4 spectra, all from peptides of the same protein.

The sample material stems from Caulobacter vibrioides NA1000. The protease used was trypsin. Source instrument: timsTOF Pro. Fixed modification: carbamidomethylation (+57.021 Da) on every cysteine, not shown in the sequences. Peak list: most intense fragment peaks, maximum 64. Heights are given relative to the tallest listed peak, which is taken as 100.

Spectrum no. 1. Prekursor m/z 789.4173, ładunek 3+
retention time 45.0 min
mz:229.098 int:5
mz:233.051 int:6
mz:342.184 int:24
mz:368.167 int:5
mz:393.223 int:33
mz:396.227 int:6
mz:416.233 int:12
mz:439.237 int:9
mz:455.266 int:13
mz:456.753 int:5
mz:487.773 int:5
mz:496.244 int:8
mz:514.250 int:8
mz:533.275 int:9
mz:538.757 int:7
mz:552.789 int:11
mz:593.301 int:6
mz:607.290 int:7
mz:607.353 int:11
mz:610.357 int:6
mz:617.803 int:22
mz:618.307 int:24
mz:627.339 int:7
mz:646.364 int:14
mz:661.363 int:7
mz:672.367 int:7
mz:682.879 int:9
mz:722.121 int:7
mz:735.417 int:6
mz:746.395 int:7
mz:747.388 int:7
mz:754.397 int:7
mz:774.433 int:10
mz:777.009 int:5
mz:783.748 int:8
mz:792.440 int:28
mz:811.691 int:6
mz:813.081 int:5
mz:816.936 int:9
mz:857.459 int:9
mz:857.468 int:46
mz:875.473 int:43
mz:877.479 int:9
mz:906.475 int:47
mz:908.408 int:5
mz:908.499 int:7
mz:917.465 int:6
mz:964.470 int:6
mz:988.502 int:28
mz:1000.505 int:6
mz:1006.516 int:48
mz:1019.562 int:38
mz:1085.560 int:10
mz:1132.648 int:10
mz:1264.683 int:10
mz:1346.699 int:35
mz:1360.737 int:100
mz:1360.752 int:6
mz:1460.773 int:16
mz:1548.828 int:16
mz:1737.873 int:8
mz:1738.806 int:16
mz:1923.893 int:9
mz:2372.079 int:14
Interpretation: HPGAGLIQTMPMIINGQTIFAR
Certainty: almost certain
Matched peaks: 229.098 (int MP); 342.184 (int PMI); 393.223 (y3); 396.227 (int PGAGL); 455.266 (int PMII); 533.275 (b6); 607.353 (y5); 617.803 (b12++); 618.307 (b12++ M+1); 646.364 (b7); 672.367 (y12-NH3++); 735.417 (y6); 746.395 (y13++); 774.433 (b8); 783.748 (precursor-NH3+++); 792.440 (y7); 857.459 (b9-H2O); 875.473 (b9); 906.475 (y8); 908.499 (y16-H2O++); 988.502 (b10-H2O); 1006.516 (b10); 1019.562 (y9); 1085.560 (b11-H2O); 1132.648 (y10); 1360.737 (y12); 1460.773 (b14)

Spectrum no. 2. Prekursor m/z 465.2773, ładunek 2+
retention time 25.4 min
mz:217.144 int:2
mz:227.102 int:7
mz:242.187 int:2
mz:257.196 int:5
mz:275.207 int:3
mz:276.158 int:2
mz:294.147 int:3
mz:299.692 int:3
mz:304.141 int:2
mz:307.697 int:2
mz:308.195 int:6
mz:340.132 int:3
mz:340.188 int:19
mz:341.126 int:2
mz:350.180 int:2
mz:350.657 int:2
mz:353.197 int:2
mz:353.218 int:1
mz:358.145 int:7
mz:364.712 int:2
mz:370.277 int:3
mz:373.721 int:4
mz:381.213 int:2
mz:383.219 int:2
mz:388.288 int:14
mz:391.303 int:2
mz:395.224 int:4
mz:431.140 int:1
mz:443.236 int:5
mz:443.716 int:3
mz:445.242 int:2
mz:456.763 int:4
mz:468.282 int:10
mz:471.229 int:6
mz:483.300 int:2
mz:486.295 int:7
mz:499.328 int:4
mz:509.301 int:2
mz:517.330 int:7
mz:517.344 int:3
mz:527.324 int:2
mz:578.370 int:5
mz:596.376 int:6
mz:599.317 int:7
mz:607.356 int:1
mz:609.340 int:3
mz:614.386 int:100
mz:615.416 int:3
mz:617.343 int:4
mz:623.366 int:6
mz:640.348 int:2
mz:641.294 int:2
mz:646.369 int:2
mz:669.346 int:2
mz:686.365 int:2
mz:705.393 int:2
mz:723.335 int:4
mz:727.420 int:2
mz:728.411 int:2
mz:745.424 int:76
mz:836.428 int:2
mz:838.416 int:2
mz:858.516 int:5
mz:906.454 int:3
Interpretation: ALMPELKK
Certainty: almost certain
Matched peaks: 227.102 (int PE); 242.187 (int LK); 257.196 (y2-H2O); 275.207 (y2); 307.697 (y5++); 340.132 (int MPE-H2O); 340.188 (int PEL); 358.145 (int MPE); 370.277 (y3-H2O); 383.219 (b7-H2O++); 388.288 (y3); 456.763 (precursor-NH3++); 468.282 (int PELK); 471.229 (int LMPE); 499.328 (y4-H2O); 517.330 (y4); 596.376 (y5-H2O); 614.386 (y5); 727.420 (y6-H2O); 728.411 (y6-NH3); 745.424 (y6); 858.516 (y7)

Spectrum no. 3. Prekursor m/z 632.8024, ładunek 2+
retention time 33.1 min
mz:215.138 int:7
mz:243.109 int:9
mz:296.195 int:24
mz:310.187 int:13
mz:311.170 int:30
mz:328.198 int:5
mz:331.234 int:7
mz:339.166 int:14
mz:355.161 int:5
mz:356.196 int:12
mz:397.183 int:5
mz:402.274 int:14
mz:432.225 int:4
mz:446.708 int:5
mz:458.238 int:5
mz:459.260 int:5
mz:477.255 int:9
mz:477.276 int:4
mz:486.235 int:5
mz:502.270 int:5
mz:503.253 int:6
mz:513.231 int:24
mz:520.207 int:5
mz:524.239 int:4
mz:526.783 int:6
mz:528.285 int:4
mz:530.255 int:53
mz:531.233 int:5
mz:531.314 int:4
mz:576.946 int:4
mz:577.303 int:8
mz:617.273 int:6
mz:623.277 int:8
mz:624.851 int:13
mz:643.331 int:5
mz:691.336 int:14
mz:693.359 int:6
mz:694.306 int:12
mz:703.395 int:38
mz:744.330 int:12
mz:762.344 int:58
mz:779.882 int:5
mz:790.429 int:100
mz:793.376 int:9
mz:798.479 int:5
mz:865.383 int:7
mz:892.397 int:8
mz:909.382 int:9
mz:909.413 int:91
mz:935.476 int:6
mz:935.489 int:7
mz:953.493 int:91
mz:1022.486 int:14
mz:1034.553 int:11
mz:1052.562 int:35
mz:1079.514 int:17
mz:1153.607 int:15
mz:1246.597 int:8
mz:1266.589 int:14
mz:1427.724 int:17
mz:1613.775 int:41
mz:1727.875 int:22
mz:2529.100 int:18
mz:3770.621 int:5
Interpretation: ANGLFMTPEER
Certainty: almost certain
Matched peaks: 243.109 (b3); 328.198 (a4); 339.166 (b4-NH3); 356.196 (b4); 432.225 (int NGLF); 486.235 (b5-NH3); 503.253 (b5); 513.231 (y4-NH3); 530.255 (y4); 617.273 (b6-NH3); 744.330 (y6-H2O); 762.344 (y6); 892.397 (y7-NH3); 909.413 (y7); 1022.486 (y8); 1079.514 (y9)

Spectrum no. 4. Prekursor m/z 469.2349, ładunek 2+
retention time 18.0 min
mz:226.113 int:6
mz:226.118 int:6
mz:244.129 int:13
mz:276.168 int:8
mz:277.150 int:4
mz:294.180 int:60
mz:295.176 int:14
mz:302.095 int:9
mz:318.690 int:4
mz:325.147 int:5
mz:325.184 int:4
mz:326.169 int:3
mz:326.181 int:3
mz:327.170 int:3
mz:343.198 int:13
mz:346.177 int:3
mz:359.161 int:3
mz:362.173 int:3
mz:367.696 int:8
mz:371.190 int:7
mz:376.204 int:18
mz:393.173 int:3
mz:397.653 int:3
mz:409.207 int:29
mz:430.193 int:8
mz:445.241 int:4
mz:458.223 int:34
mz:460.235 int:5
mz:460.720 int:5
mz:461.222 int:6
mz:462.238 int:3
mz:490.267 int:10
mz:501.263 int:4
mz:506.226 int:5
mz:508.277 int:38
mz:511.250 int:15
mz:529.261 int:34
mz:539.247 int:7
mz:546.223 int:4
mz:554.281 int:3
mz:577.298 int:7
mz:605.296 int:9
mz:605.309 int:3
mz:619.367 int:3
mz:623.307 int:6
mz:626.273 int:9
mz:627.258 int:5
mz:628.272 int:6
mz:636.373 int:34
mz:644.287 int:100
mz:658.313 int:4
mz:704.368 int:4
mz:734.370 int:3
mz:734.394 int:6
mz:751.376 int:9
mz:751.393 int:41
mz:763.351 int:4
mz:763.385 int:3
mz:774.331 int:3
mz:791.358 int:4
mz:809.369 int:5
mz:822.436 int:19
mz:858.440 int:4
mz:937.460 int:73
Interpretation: DADKVDFK
Certainty: almost certain
Matched peaks: 244.129 (int DK); 277.150 (y2-NH3); 294.180 (y2); 302.095 (b3); 318.690 (y5++); 343.198 (int DKV); 362.173 (int VDF); 376.204 (y6++); 409.207 (y3); 430.193 (b4); 458.223 (int DKVD); 460.235 (precursor-H2O++); 460.720 (precursor-NH3++); 490.267 (y4-H2O); 501.263 (a5); 508.277 (y4); 511.250 (b5-H2O); 529.261 (b5); 626.273 (b6-H2O); 627.258 (b6-NH3); 636.373 (y5); 644.287 (b6); 734.370 (y6-NH3); 751.393 (y6); 774.331 (b7-NH3); 791.358 (b7); 822.436 (y7); 937.460 (precursor)

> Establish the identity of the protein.
Glucans biosynthesis glucosyltransferase H (opgH, B8GX72).

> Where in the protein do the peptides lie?
HPGAGLIQTMPMIINGQTIFAR (265-286), ALMPELKK (438-445), DADKVDFK (550-557), ANGLFMTPEER (615-625).

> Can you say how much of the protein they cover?
49/663 residues (7%).